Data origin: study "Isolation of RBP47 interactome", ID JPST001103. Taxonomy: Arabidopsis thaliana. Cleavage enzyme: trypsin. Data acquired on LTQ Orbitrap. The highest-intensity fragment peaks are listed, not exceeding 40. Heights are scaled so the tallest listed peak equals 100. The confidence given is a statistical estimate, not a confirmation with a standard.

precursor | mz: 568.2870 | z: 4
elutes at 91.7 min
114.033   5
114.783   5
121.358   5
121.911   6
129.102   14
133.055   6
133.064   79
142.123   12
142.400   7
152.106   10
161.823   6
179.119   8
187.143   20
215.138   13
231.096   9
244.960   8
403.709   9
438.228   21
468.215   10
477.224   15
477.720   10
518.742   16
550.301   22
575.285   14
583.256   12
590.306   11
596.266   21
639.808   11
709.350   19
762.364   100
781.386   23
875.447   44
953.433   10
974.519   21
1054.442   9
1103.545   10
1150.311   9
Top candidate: LTEDHIPM(ox)LTEVLGDEDKAK
Certainty: high
Molecular formula: C97H160N24O36S
Monoisotopic mass: 2269.1148 Da
Matched intensity: 63%
Backbone bonds with an ion: 10 of 19
Observed mass: 2269.119 Da
Peak assignments: y7 (762.364), y8 (875.447), y14^2 (781.386), b5 (596.266), y8^2 (438.228), y9 (974.519), a2 (187.143), b6 (709.350), b8^2 (477.224), y1-H2O (129.102), b10-H2O^2 (575.285), b2 (215.138), b11-H2O^2 (639.808), y5 (590.306), b8 (953.433), y10 (1103.545), b8-H2O^2 (468.215), int TE (231.096), b7^2 (403.709)